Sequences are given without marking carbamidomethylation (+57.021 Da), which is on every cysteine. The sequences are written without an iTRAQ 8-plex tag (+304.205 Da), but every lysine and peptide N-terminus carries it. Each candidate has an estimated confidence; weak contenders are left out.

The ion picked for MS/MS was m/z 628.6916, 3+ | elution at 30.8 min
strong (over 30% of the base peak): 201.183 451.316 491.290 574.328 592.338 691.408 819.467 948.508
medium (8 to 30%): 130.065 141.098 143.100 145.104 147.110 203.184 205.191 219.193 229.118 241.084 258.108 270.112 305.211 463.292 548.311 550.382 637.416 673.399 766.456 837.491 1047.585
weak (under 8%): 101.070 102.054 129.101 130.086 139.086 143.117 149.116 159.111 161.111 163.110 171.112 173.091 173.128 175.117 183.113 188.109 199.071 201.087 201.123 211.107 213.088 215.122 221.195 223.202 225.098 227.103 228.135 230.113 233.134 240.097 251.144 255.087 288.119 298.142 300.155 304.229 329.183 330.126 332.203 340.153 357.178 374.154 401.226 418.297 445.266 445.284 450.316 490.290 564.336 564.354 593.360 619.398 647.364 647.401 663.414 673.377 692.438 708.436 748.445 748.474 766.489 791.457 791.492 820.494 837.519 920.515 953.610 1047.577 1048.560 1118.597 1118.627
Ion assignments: 451.316 [y1+ +K]; 550.382 [y2+ +V]; 637.416 [y3+ +S]; 766.456 [y4+ +E]; 837.491 [y5+ +A]; 491.290 [b1+ +W]; 592.338 [b2+ +T]; 691.408 [b3+ +V]; 819.467 [b4+ +Q]; 948.508 [b5+ +E]; 1047.577 [b6+ +V]; 1118.627 [b7+ +A]; 619.398 [y3-H2O+]; 748.445 [y4-H2O+]; 1047.585 [y7-H2O+]; 574.328 [b2-H2O+]; 673.399 [b3-H2O+]; 463.292 [a1+]; 564.336 [a2+]; 663.414 [a3+]; 920.515 [a5+]; 143.117 [internal VA-CO]; 171.112 [internal VA]; 173.091 [internal AE-CO]; 173.128 [internal TV-CO]; 183.113 [internal TV-H2O]; 201.087 [internal AE]; 201.123 [internal TV]; 211.107 [internal EV-H2O]; 228.135 [internal VQ]; 229.118 [internal EV]; 230.113 [internal QE-CO]; 240.097 [internal QE-H2O]; 258.108 [internal QE]; 288.119 [internal AES]; 300.155 [internal EVA]; 329.183 [internal TVQ]; 357.178 [internal VQE]; 101.070 [imm. Q]; 102.054 [imm. E]; 305.211 [tag ion]
Top candidate: WTVQEVAESVK, probability 99%
PTMs: only the fixed ones
Formula: C71[13C]14H138N20[15N]2O25
Intensity explained: 68%
Precursor neutral mass: 1883.053 Da
Residues whose order the peaks leave open: none

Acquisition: Derived from Arachis hypogaea. Conditions of this sample: run type: fraction series; material: shell; extract: high-pH reversed-phase peptide fraction; itraq channels: mixed treatment conditions. The peptides come from proteins digested with trypsin. The instrument used was TripleTOF 5600.